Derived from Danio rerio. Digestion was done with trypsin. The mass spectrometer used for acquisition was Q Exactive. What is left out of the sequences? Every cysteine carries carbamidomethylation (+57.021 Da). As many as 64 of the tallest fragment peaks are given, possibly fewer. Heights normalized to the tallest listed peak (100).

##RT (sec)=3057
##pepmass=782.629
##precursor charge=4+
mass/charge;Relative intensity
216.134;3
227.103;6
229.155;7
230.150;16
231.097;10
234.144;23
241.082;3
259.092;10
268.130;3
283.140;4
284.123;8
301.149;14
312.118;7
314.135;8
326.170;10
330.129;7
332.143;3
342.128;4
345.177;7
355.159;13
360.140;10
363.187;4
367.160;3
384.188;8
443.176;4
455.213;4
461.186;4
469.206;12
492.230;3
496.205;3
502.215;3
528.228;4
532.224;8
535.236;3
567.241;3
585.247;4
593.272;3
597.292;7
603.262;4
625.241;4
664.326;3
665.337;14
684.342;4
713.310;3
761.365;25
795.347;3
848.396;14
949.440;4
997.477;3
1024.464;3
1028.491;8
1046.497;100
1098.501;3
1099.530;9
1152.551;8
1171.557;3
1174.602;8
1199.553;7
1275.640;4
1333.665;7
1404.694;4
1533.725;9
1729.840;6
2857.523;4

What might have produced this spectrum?
1) AQTTEEAAKPEQNPVEETKPTSPATEESK, 99%

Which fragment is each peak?
y(2) 234.144
y(3) 363.187
y(4) 492.230
y(5) 593.272
y(7) 761.365
y(8) 848.396
y(9) 949.440
y(10) 1046.497
y(11) 1174.602
y(12) 1275.640
y(13) 1404.694
y(14) 1533.725
y(16) 1729.840
y(20)++ 1099.530
b(3) 301.149
y(2)-H2O 216.134
y(3)-H2O 345.177
y(10)-H2O 1028.491
b(3)-H2O 283.140
b(3)-NH3 284.123
b(4)-H2O 384.188
b(7)-H2O 713.310
PE internal 227.103
TK internal 230.150
TE internal 231.097
EE-H2O internal 241.082
EE internal 259.092
EEA-H2O internal 312.118
TTE-H2O internal 314.135
PVE internal 326.170
EEA internal 330.129
TTE internal 332.143
TEE-H2O internal 342.128
PEQ internal 355.159
TEE internal 360.140
PVEE internal 455.213
TTEE internal 461.186
PEQN internal 469.206
PATEE internal 528.228

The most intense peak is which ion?
The peak at m/z 1046.497 is assigned to y(10), which represents the last 10 residues (PTSPATEESK), charge 1+.